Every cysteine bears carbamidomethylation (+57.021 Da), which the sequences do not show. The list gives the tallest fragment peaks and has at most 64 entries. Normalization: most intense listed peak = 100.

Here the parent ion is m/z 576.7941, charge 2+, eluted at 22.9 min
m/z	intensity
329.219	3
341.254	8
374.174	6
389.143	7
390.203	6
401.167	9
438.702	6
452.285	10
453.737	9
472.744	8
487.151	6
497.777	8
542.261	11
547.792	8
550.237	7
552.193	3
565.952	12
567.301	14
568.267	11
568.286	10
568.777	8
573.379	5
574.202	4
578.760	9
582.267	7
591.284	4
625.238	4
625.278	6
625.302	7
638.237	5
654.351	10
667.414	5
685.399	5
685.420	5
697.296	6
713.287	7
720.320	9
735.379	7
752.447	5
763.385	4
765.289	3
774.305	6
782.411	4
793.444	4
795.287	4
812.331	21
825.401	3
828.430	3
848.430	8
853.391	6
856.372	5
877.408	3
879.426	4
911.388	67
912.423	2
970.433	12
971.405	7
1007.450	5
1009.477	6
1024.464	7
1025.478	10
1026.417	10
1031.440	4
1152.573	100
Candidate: KIVDFCQDK
Reliability: almost certain
PTMs: only the fixed ones
Precursor error: +7.9 ppm
Matched intensity: 42%
Cleavages seen: 6 of 8
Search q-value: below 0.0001
Marked peaks: 1152.573 = p, 911.388 = y7, 812.331 = y6, 568.267 = p-NH3++, 341.254 = b3, 1024.464 = y8, 550.237 = y4, 390.203 = y3, 697.296 = y5, 1007.450 = y8-NH3, 795.287 = y6-NH3, 763.385 = b6

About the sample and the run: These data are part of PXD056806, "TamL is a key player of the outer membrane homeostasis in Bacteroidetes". The sample was prepared from Flavobacterium johnsoniae. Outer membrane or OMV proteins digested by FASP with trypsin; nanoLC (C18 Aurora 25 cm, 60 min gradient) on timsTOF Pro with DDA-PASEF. Experimental condition: medium: CYE medium. Proteolytic enzyme: trypsin. Tandem mass spectra were obtained on timsTOF Pro.